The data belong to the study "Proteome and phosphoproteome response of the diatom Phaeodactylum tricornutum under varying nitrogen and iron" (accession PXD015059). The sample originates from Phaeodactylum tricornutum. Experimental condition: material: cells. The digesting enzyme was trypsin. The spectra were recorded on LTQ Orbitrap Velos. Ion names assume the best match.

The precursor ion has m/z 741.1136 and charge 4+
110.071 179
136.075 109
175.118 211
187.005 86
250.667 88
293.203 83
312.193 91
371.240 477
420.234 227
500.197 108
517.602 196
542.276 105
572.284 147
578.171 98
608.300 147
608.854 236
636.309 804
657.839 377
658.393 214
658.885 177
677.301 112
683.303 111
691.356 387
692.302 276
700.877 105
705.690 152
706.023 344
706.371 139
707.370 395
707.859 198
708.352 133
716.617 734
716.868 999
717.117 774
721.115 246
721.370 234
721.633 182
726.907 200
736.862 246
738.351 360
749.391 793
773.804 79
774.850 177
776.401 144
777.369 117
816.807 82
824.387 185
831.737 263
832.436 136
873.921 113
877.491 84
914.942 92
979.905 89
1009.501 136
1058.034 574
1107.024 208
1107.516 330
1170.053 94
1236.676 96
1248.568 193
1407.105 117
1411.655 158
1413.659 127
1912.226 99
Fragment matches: 175.118 y1 +R, 371.240 y3 +PV, 608.300 y11++, 657.839 y12++ +V, 707.370 y13++ +V, 517.602 y14+++ +H, 914.942 y16++ +DY, 1107.024 y20++, 738.351 y20+++, 420.234 b1 +(+304.21)-D, 636.309 b3 +SE, 749.391 b4 +I, 1248.568 b9, 1411.655 b10 +Y, 774.850 b11++ +H, 824.387 b12++ +V, 873.921 b13++ +V, 608.854 y12-H3PO4++, 726.907 y14-H3PO4++, 1009.501 y19-H3PO4++, 1058.034 y20-H3PO4++, 716.617 precursor-H3PO4++++, 736.862 precursor-NH3++++, 500.197 internal-PSAED, 110.071 imm H, 136.075 imm Y, 716.868 precursor-H3PO4++++ iso1, 717.117 precursor-H3PO4++++ iso2, 1107.516 y20++ iso1
Peptide: (+304.21)-DSEIPSAEDYHVVPARPAANS(+79.97)PVR
Reliability: 0.99
Mods: an iTRAQ 8-plex tag on the N-terminus and phosphorylation on S21; Elemental formula: C118[13C]7H198N36[15N]O44P; Matched intensity: 65%; Backbone bonds with an ion: 11 of 23; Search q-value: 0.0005; Source protein: RING-type E3 ubiquitin transferase (PTTT1_LOCUS51265, A0A8J9X766); Location: 231-254; Species: Phaeodactylum tricornutum; Measured neutral mass: 2960.425 Da; Order taken from the database: S2-E3, P5-E8, P14-S21, P22-V23